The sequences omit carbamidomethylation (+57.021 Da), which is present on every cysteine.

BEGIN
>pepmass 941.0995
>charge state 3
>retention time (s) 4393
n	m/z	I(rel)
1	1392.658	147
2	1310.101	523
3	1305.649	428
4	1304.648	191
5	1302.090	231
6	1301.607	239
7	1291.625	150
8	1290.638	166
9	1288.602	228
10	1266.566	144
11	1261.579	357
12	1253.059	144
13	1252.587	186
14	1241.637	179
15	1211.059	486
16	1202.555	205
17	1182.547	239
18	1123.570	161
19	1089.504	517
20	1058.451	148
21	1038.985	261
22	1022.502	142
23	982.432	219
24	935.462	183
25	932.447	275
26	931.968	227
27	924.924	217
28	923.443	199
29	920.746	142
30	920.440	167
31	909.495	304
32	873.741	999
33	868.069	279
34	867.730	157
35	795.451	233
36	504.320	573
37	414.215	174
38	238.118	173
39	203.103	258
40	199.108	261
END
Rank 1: TTPTGWTLDQCIQTGVDNPGHPFIK + a calcium ion in place of two protons (+37.947 Da) (site open) (prob. 40%)
Measured neutral mass: 2820.277 Da
Fragment annotation:
y4	504.320
y7	795.451
y8	909.495
y17 2+	982.432
y18 2+	1038.985
y19 2+	1089.504
y20 2+	1182.547
y21 2+	1211.059
y22 2+	1261.579
y23 2+	1310.101
y23 3+	873.741
b2	203.103
y21-NH3 2+	1202.555
y22-H2O 2+	1252.587
y22-NH3 2+	1253.059
y23-NH3 2+	1301.607
int. TP	199.108

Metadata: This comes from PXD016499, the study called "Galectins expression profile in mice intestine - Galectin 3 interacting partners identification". The analysed material came from Mus musculus. Sample details: strain: C57BL/6; material: jejunum enterocytes. Protein digestion was performed with trypsin. Fragmented using HCD.